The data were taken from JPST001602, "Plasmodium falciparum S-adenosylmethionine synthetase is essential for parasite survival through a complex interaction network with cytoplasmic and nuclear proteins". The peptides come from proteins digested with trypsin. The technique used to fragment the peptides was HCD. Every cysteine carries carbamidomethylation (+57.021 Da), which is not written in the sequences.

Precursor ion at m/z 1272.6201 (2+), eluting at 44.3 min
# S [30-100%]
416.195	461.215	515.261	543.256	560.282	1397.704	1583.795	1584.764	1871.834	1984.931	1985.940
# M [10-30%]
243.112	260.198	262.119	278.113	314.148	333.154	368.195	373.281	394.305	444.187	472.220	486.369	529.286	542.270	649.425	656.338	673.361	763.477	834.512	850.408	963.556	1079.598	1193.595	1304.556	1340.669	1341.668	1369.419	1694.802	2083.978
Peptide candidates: {"AGANFVICQWGFDDEANYLLLK": 0.99}
Precursor error: +4.0 ppm
Share of listed intensity explained: 76%
Bonds covered: 15 of 21
Observed mass: 2543.226 Da
Explained peaks:
y2	260.198
y3	373.281
y4	486.369
y5	649.425
y6	763.477
y7	834.512
y8	963.556
y10	1193.595
y11	1340.669
y12	1397.704
y13	1583.795
y15	1871.834
y16	1984.931
y17	2083.978
b4	314.148
b5	461.215
b6	560.282
b7	673.361
y14-NH3	1694.802
b5-NH3	444.187
b6-H2O	542.270
b6-NH3	543.256
b7-NH3	656.338
int NF	262.119
int NY	278.113
int ANF	333.154
y11 M+1	1341.668
y16 M+1	1985.940